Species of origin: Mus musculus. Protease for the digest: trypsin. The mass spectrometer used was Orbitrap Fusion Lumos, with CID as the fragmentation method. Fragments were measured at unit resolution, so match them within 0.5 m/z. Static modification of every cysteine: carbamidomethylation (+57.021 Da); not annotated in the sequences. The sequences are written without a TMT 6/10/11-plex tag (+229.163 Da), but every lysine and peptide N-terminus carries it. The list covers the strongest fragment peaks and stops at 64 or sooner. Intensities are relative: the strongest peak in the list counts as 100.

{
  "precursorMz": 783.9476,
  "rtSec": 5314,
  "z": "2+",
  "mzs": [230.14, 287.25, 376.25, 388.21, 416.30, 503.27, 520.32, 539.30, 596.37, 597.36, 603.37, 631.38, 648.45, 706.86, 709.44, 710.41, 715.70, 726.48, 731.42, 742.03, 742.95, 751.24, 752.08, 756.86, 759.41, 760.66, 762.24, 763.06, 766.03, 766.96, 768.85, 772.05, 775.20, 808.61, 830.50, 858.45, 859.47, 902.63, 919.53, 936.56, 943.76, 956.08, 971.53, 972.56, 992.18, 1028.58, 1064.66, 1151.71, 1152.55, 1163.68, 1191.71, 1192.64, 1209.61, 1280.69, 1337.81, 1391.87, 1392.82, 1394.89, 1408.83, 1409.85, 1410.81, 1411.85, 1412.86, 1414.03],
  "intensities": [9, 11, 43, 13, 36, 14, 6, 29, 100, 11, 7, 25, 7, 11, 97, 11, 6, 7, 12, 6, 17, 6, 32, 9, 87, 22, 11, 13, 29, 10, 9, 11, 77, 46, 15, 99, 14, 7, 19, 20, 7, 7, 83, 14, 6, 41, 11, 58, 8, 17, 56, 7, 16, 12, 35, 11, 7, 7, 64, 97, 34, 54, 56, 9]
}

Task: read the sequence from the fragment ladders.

The neutral mass calculated from the precursor m/z 783.9476 and charge 2+ is 1565.881 Da.

The y series goes from the C-terminus, and its starting value is water plus a proton (19.018):
y1 376.25: +357.23 = K(+229.16)
y2 539.30: +163.05 = Y
y3 596.37: +57.07 = G
y4 709.44: +113.07 = L/I
y5 808.61: +99.17 = V
y6 936.56: +127.95 = Q
y7 1064.66: +128.10 = Q
y8 1151.71: +87.05 = S
y9 1280.69: +128.98 = E
Going from the last y ion to the whole peptide (MH+): 286.20 = G with the terminal +229.16

Take a proton (1.007) as the start and read the b series from the N-terminus:
b1 287.25: +286.24 = G with the terminal +229.16
b2 416.30: +129.05 = E
b3 503.27: +86.97 = S
b4 631.38: +128.11 = Q
b5 759.41: +128.03 = Q
b6 858.45: +99.04 = V
b7 971.53: +113.08 = L/I
b8 1028.58: +57.05 = G
b9 1191.71: +163.13 = Y
The whole peptide (MH+ - H2O) lies 357.17 above the last b ion, matching K(+229.16)

Match: GESQQVLGYK, calculated mass 1565.882 Da. Telling L from I takes more than these masses.

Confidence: very strong
Peak assignments: 287.25 b1; 376.25 y1; 388.21 a2; 416.30 b2; 503.27 b3; 539.30 y2; 596.37 y3; 597.36 y3 isotope; 603.37 a4; 631.38 b4; 709.44 y4; 710.41 y4 isotope; 731.42 a5; 759.41 b5; 775.20 prec-H2O++; 808.61 y5; 830.50 a6; 858.45 b6; 859.47 b6 isotope; 919.53 y6-NH3; 936.56 y6; 971.53 b7; 972.56 b7 isotope; 1028.58 b8; 1064.66 y7; 1151.71 y8; 1152.55 y8 isotope; 1163.68 a9; 1191.71 b9; 1192.64 b9 isotope; 1280.69 y9